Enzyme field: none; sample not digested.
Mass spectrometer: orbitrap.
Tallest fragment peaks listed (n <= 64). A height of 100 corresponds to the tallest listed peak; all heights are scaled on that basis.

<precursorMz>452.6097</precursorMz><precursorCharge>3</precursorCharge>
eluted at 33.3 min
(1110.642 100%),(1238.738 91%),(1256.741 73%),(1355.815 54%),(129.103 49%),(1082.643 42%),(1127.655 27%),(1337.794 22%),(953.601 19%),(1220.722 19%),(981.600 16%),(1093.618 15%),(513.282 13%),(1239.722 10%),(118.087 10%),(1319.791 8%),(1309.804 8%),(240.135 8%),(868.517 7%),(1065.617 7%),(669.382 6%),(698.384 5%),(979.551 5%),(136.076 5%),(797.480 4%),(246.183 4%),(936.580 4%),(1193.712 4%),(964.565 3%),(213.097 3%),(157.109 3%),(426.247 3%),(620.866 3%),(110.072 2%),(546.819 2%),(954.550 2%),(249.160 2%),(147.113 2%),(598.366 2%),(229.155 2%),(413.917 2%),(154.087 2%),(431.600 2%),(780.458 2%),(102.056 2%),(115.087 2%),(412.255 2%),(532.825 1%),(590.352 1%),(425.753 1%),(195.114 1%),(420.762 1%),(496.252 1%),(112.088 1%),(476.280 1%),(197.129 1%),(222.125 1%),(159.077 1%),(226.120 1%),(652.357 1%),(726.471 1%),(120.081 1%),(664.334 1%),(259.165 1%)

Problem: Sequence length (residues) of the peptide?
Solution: 11 residues.

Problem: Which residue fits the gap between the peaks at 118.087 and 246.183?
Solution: Here the gap is 128.096, a match for lysine (K) with its residue mass of 128.095.

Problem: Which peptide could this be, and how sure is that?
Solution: RQLDRKALEKV, secure, 99%

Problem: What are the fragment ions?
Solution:
1110.64  b9
1238.74  b10
1355.82  prec
1082.64  a9
953.60  a8
1220.72  b10-H2O
981.60  b8
1093.62  b9-NH3
513.28  b4
118.09  y1
868.52  b7
669.38  b5
797.48  b6
246.18  y2
964.57  b8-NH3
426.25  b7-NH3^2
546.82  b9-H2O^2
229.16  y2-NH3
780.46  b6-NH3
102.06  immonium E
425.75  b7-H2O^2
496.25  b4-NH3
112.09  immonium R-NH3
652.36  b5-NH3